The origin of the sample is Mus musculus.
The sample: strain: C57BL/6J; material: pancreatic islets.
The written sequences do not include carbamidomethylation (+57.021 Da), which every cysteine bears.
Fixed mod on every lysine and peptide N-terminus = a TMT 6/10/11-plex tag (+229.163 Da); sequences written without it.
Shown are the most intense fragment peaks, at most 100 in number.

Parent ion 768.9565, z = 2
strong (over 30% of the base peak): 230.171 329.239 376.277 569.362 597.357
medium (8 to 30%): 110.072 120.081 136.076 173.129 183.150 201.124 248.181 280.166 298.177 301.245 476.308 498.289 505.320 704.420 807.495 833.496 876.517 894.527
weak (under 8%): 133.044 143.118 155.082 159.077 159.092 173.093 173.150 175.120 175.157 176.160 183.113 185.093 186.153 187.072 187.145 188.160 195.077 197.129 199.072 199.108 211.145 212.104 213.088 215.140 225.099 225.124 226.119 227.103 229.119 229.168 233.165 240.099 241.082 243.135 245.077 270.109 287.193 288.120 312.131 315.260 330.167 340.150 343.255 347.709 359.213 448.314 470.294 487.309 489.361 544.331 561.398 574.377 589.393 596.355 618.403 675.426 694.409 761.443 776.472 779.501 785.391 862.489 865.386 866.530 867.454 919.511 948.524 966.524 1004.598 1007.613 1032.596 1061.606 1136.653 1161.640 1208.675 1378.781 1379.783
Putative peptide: VFLN[+0.9840]GTGLEK (99%)
Mods: deamidation on N4 | Monoisotopic mass: 1535.8965 Da | Explained intensity: 40% | Species: Mus musculus | Observed mass: 1535.898 Da
Fragment annotation: immonium F = 120.081, cleaved tag = 230.171, a1+ = 301.245, b1+ = 329.239, y1+ = 376.277, a2+ = 448.314, b2+ = 476.308, y2-H2O+ = 487.309, y2+ = 505.320, a3+ = 561.398, b3+ = 589.393, y3+ = 618.403, y4+ = 675.426, b4+ = 704.420, b5+ = 761.443, y5+ = 776.472, y6+ = 833.496, b6+ = 862.489, b7+ = 919.511, y7+ = 948.524, a8+ = 1004.598, b8+ = 1032.596, y8+ = 1061.606, b9+ = 1161.640, y9+ = 1208.675